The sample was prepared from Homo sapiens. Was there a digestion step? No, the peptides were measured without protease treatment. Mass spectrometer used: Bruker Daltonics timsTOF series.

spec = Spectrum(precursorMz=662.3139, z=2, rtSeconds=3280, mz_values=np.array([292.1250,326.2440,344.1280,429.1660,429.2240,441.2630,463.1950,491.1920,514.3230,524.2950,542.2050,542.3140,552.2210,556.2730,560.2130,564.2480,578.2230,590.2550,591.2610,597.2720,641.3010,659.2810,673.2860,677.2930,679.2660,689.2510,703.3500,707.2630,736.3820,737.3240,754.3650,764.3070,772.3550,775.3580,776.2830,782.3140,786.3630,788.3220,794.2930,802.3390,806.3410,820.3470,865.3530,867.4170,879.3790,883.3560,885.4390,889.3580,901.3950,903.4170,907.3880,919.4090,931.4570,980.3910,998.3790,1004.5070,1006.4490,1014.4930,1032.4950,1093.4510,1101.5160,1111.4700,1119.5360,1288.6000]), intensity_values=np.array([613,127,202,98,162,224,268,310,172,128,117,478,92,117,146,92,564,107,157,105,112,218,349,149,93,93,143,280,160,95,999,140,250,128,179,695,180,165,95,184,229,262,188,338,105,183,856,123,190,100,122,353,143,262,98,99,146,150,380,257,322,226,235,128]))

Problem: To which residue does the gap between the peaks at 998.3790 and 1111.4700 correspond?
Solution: Between the peaks lies a gap of 113.0910, matching leucine or isoleucine (L/I), for which the residue mass is 113.0841.

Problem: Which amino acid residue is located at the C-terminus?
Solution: W (tryptophan).

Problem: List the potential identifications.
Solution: VIIDTPDMFSW
How sure: near certain
Also possible: none

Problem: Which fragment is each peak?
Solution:
292.1250 y2
326.2440 b3
344.1280 internal-PDM
441.2630 b4
491.1920 internal-PDMF
514.3230 a5
524.2950 b5-H2O
542.3140 b5
552.2210 y4-H2O
578.2230 internal-PDMFS
736.3820 b7-H2O
764.3070 y6-H2O
782.3140 y6
865.3530 y7-H2O
867.4170 b8-H2O
883.3560 y7
885.4390 b8
980.3910 y8-H2O
998.3790 y8
1004.5070 a9
1014.4930 b9-H2O
1032.4950 b9
1093.4510 y9-H2O
1101.5160 b10-H2O
1111.4700 y9
1119.5360 b10

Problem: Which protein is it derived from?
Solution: GTPase IMAP family member 2 (GIMAP2, Q9UG22), residues 74 to 84.

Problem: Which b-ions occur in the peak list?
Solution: b3, b4, b5, b8, b9 and b10.